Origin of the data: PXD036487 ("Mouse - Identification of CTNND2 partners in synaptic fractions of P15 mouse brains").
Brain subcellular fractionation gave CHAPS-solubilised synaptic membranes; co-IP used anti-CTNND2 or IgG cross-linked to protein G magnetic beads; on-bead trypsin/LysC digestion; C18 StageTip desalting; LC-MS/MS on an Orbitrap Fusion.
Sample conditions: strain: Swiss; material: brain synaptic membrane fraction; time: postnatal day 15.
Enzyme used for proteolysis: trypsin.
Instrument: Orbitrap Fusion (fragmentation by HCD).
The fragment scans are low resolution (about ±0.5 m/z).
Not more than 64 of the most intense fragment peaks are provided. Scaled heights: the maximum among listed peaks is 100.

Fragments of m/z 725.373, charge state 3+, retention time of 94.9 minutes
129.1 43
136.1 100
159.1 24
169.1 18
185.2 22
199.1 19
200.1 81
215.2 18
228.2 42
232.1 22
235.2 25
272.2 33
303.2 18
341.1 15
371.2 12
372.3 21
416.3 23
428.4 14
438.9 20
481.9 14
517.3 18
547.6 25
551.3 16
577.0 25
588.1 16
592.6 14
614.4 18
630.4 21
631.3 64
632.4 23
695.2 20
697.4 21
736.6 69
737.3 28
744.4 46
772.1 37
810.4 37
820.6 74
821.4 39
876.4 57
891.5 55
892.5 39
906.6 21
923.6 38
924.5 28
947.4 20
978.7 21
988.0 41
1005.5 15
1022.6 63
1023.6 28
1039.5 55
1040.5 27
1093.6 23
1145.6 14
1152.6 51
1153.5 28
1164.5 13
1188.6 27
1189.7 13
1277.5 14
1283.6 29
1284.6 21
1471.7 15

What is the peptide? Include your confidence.
1) REISNFEYLMFLNTIAGR (confident)

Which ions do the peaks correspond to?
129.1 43 a1
136.1 100 Imm-Y
159.1 24 unassigned
169.1 18 unassigned
185.2 22 unassigned
199.1 19 unassigned
200.1 81 b3 2+
215.2 18 y2-NH3
228.2 42 unassigned
232.1 22 y2
235.2 25 unassigned
272.2 33 unassigned
303.2 18 y3
341.1 15 unassigned
371.2 12 a3
372.3 21 unassigned
416.3 23 y4
428.4 14 unassigned
438.9 20 b7 2+
481.9 14 unassigned
517.3 18 y5
547.6 25 unassigned
551.3 16 unassigned
577.0 25 b9 2+
588.1 16 unassigned
592.6 14 unassigned
614.4 18 y6-NH3
630.4 21 unassigned
631.3 64 y6
632.4 23 y6 M+1
695.2 20 unassigned
697.4 21 unassigned
736.6 69 unassigned
737.3 28 unassigned
744.4 46 y7
772.1 37 b12 2+
810.4 37 unassigned
820.6 74 b13-H2O 2+
821.4 39 unassigned
876.4 57 b7
891.5 55 y8
892.5 39 y8 M+1
906.6 21 unassigned
923.6 38 unassigned
924.5 28 unassigned
947.4 20 unassigned
978.7 21 unassigned
988.0 41 unassigned
1005.5 15 y9-NH3
1022.6 63 y9
1023.6 28 y9 M+1
1039.5 55 b8
1040.5 27 b8 M+1
1093.6 23 unassigned
1145.6 14 unassigned
1152.6 51 b9
1153.5 28 b9 M+1
1164.5 13 unassigned
1188.6 27 unassigned
1189.7 13 unassigned
1277.5 14 unassigned
1283.6 29 b10
1284.6 21 b10 M+1
1471.7 15 unassigned

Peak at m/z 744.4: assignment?
The peak at m/z 744.4 comes from y7, that is, the last 7 residues (LNTIAGR), charge 1+.

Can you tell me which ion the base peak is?
The ion at m/z 136.1 is Imm-Y, corresponding to the immonium ion of tyrosine.

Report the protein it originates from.
Neurobeachin (Nbea, Q9EPN1), residues 2282 to 2299; the same sequence is also encoded elsewhere (other genes: 1).

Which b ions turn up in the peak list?
b3, b7, b8, b9, b10 and b12.